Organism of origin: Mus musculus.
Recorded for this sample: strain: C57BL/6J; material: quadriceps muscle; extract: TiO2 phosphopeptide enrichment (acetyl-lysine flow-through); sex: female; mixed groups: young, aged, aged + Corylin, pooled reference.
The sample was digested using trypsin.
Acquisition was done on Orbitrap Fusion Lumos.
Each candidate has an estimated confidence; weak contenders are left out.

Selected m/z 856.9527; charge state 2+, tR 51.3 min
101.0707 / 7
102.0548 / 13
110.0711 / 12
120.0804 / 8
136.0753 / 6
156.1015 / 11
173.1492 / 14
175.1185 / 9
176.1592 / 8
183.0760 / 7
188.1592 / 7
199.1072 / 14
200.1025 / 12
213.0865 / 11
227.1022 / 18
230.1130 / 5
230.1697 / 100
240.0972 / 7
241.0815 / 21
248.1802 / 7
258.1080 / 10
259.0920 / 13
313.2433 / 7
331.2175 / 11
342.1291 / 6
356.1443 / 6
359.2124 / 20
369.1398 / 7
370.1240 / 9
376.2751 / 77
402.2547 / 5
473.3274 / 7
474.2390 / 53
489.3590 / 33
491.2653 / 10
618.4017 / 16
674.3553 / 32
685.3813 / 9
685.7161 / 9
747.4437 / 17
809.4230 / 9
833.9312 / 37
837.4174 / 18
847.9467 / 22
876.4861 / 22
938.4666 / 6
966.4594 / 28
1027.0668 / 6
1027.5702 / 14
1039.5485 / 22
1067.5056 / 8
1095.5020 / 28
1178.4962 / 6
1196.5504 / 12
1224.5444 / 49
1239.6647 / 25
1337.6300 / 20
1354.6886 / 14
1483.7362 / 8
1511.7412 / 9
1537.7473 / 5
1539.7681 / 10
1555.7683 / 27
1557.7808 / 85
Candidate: [TMT6plex]-EDK[Lactyl]YEEEIK[TMT6plex] (prob. 0.75)
Fragment ions:
102.0548	immonium E
136.0753	immonium Y
230.1697	cleaved tag
241.0815	int(EE-H2O)
259.0920	int(EE)
331.2175	a1
359.2124	b1
376.2751	y1
474.2390	b2
489.3590	y2
618.4017	y3
674.3553	b3
747.4437	y4
809.4230	a4
837.4174	b4
847.9467	precursor-H2O^2
876.4861	y5
938.4666	a5
966.4594	b5
1039.5485	y6
1067.5056	a6
1095.5020	b6
1196.5504	a7
1224.5444	b7
1239.6647	y7
1337.6300	b8
1354.6886	y8